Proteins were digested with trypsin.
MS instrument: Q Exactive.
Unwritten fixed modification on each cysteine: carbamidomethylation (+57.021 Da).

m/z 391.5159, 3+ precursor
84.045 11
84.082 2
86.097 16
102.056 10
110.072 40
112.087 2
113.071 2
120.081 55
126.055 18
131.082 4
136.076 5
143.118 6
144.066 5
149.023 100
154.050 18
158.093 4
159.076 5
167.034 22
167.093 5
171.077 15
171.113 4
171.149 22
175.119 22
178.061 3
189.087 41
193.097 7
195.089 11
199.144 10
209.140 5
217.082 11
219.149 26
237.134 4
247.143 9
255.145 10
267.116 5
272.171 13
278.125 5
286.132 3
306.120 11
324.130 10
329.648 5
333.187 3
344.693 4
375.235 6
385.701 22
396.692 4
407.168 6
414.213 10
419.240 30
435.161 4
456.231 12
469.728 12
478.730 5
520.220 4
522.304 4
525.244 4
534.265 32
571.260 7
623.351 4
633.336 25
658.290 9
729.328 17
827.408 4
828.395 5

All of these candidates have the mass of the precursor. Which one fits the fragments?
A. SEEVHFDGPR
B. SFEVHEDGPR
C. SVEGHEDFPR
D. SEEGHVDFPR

Best fit: D
Matched b and y ions by option: 7 for A, 4 for B, 4 for C and 10 for D.

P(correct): 99%
Explained peaks: 84.05 = imm(E-H2O), 102.06 = imm(E), 110.07 = imm(H), 112.09 = imm(R-NH3), 120.08 = imm(F), 158.09 = y1-NH3, 167.09 = int. GH-CO, 175.12 = y1, 189.09 = a2, 195.09 = int. GH, 209.14 = int. HV-CO, 217.08 = b2, 237.13 = int. HV, 255.15 = y2-NH3, 272.17 = y2, 306.12 = int. EGH-H2O, 324.13 = int. EGH, 385.70 = y6++, 414.21 = y7++, 419.24 = y3, 469.73 = y8-H2O++, 478.73 = y8++, 534.27 = y4, 633.34 = y5, 827.41 = y7